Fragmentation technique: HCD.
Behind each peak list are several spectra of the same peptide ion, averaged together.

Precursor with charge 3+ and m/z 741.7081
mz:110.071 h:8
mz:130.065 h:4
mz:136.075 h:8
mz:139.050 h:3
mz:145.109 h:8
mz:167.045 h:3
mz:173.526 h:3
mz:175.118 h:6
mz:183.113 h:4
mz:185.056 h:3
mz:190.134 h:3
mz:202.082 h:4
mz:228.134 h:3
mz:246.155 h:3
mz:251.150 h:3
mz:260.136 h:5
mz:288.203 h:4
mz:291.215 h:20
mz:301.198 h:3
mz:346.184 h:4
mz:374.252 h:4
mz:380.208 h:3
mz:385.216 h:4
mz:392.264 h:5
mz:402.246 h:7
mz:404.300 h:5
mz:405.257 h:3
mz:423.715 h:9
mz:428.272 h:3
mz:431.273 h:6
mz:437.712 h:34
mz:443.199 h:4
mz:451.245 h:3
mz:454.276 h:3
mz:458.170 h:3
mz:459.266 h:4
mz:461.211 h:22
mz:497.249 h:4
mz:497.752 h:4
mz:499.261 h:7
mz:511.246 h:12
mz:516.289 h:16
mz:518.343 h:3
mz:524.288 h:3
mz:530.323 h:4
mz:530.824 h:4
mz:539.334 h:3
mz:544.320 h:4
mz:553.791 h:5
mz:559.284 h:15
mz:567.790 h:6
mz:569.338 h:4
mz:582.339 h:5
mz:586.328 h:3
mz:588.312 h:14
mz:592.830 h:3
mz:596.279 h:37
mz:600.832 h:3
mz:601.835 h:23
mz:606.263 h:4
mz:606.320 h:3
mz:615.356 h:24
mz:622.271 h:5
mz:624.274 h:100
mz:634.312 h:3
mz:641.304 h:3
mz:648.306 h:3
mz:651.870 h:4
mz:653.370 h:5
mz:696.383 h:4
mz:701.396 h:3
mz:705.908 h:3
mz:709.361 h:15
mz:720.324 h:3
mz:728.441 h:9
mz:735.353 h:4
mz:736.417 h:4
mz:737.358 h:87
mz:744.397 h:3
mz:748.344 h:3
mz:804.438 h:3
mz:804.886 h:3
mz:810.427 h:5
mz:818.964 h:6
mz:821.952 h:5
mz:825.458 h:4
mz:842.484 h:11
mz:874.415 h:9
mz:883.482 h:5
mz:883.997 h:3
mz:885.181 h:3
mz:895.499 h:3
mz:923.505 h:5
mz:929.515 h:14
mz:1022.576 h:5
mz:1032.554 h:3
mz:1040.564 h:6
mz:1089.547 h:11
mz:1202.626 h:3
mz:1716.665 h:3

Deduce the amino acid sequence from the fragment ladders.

The precursor at m/z 741.7081, charge 3+, has a neutral mass of 2222.102 Da.

y series, reading in from the C-terminus, initial value water plus a proton (19.018):
y1 175.118: +156.100 = R
y2 288.203: +113.085 = L/I
y3 402.246: +114.043 = N
y4 516.289: +114.043 = N
y5 615.356: +99.067 = V
y6 728.441: +113.085 = L/I
y7 842.484: +114.043 = N
y8 929.515: +87.031 = S
y ion 1089.547: +160.032 = perhaps C + G (order unknown)
y ion 1202.626: +113.079 = L/I
Last y -> MH+ (whole peptide): 1020.48 = a gap (residues unknown)

b series, N-terminal end first, starting from the mass of a proton (1.007):
b1 260.136: +259.129 = D with the terminal +144.10
b3 461.211: +201.075 = perhaps N + S (order unknown)
b4 624.274: +163.063 = Y
b5 737.358: +113.084 = L/I
b6 874.415: +137.057 = H

Given the precursor mass, the b ion at 874.415 and the y ion at 1202.626 break bonds that are 147.08 apart: F

Putting the steps together: (+144.10)-D{201.075}YLHFL{160.032}SNLVNNLR. This is not a full sequence. Each L may be isoleucine.

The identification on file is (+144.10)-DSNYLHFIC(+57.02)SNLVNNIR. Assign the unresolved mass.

The gap of 201.075 is SN, calculated 201.075.
The gap of 160.032 is C(+57.02), calculated 160.031.
Total: 2222.102 Da calculated, 2222.102 Da from the precursor.

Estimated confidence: 99%
Assignments: y_1 = 175.118, y_2 = 288.203, y_3 = 402.246, y_4 = 516.289, y_5 = 615.356, y_6 = 728.441, y_7 = 842.484, y_8 = 929.515, y_9 = 1089.547, y_10 = 1202.626, y_14^3 = 588.312, b_1 = 260.136, b_3 = 461.211, b_4 = 624.274, b_5 = 737.358, b_6 = 874.415, b_6^2 = 437.712, b_7^2 = 511.246, b_8^2 = 567.790, b_11^2 = 748.344, b_12^2 = 804.886, y_3-NH3 = 385.216, y_4-NH3 = 499.261, y_7-NH3 = 825.458, b_3-H2O = 443.199, b_4-H2O = 606.263, a_4 = 596.279, a_5 = 709.361, SN internal = 202.082, NL internal = 228.134, LH internal = 251.150, imm. H = 110.071, imm. Y = 136.075, cleaved tag = 145.109